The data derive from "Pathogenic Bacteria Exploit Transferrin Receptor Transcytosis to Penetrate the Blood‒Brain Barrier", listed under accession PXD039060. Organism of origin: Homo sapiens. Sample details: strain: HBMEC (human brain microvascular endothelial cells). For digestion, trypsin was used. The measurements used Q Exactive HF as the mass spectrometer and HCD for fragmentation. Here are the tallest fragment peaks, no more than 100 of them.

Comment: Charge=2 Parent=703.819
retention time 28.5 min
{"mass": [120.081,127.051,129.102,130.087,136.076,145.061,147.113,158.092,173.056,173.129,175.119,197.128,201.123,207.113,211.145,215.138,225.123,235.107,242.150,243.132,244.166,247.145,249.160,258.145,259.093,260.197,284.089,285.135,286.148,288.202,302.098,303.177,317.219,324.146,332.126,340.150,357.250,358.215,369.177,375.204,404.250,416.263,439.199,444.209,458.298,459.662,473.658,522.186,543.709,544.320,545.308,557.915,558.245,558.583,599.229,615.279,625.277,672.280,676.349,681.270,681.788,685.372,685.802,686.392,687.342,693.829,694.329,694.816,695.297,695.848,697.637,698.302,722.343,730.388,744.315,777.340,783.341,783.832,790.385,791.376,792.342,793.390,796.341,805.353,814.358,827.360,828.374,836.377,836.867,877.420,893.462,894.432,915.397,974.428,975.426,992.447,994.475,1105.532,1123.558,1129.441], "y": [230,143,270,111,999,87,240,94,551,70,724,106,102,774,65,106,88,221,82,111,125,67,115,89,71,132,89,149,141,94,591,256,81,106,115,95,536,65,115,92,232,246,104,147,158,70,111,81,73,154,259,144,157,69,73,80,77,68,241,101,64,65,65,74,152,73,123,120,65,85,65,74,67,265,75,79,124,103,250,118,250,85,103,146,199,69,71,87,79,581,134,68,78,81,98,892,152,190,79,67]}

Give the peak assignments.
145.061  a2
158.092  y1-NH3
173.056  b2
175.119  y1
284.089  b3-H2O
286.148  y2-NH3
302.098  b3
303.177  y2
416.263  y3
545.308  y4
599.229  b6-H2O
676.349  y5
694.816  precursor-H2O^2
695.297  precursor-NH3^2
790.385  y6
877.420  y7
974.428  y8-H2O
975.426  y8-NH3
992.447  y8
1105.532  y9

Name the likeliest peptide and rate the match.
* GDELDSNMELQR: almost certain, 99%